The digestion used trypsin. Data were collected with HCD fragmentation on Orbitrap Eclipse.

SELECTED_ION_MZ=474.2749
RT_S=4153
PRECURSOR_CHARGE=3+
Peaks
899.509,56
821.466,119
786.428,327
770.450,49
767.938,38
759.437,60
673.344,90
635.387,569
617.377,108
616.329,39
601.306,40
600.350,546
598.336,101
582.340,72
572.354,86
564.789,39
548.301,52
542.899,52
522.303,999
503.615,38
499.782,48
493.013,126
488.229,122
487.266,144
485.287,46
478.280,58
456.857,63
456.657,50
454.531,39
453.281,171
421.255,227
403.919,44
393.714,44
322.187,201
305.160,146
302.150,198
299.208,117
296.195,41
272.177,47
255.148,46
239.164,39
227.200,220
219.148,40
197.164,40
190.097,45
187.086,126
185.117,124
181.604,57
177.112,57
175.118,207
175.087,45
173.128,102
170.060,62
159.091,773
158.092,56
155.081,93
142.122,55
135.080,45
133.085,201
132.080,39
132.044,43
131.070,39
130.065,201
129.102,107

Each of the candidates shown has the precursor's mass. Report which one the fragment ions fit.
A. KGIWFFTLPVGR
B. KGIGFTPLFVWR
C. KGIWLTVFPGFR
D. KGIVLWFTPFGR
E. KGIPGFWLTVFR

E fits best. b and y ions with a match: 3 for A, 2 for B, 4 for C, 2 for D and 12 for E.

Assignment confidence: secure
Explained peaks:
int. PG 155.081
y1-NH3 158.092
imm(W) 159.091
y1 175.118
b3 299.208
int. PGF 302.150
y2-NH3 305.160
y2 322.187
b7++ 393.714
y3 421.255
b5 453.281
int. PGFW 488.229
y4 522.303
a6 572.354
b6-H2O 582.340
b6 600.350
y5-H2O 617.377
y5 635.387
b7 786.428
y6 821.466
b8 899.509